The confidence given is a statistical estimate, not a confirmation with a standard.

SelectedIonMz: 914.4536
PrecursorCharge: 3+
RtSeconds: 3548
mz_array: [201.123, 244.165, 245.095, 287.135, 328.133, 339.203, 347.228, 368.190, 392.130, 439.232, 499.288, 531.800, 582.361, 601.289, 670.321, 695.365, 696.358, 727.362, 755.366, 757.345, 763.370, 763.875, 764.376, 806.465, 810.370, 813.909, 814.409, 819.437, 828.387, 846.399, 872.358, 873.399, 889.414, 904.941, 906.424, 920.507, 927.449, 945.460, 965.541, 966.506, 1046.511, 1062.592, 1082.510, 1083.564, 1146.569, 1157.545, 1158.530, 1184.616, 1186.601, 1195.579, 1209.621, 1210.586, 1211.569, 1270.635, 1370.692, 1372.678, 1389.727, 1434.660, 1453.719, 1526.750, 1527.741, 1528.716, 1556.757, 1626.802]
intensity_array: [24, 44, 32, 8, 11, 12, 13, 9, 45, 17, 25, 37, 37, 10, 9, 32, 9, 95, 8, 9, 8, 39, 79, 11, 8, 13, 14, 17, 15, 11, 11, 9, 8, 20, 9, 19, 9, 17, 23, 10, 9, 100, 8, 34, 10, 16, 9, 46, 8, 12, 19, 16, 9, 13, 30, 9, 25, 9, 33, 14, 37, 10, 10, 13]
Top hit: AAASAQTSSAVETLPM[+15.9949]M[+15.9949]PPQSAPIQPK
Conf.: probable
Calculated monoisotopic mass: 2740.3412 Da; Share of listed intensity explained: 47%; Bond coverage: 9 of 26; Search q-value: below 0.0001; Protein's organism: Mus musculus
Marked peaks: y2 at 244.165 | int. SAQ at 287.135 | int. PIQ at 339.203 | int. PM[+15.9949]M[+15.9949] at 392.130 | y10++ at 531.800 | y5 at 582.361 | b7 at 601.289 | b8-H2O at 670.321 | y13-CH4SO++ at 695.365 | y13++ at 727.362 | b9-H2O at 757.345 | b10-H2O at 828.387 | b10 at 846.399 | b11-H2O at 927.449 | b11 at 945.460 | y9 at 965.541 | y10 at 1062.592 | b13-H2O at 1157.545 | b13-NH3 at 1158.530 | y11 at 1209.621 | b14-H2O at 1270.635 | y13-CH4SO at 1389.727 | y13 at 1453.719
Likely interfering peptide: TVAGGAWTYNTTSAVTVK [z=2] - b2 at 201.123 | y3 at 347.228 | y8 at 806.465 | y9 at 920.507 | y10 at 1083.564 | y11 at 1184.616 | y12 at 1370.692 | y16 at 1626.802

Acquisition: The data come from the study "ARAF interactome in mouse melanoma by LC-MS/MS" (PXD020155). Organism of origin: Mus musculus. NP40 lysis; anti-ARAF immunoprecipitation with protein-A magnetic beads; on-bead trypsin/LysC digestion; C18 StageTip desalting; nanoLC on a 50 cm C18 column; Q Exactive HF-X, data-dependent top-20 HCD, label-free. Sample conditions: strain: NRAS-mutated mouse melanoma cells; material: cultured melanoma cells; medium: HAM F-12 with 10% fetal bovine serum; extract: anti-ARAF immunoprecipitation, on-bead tryptic digest. Proteolysis: trypsin. Mass spectrometer Q Exactive HF-X, fragmentation HCD.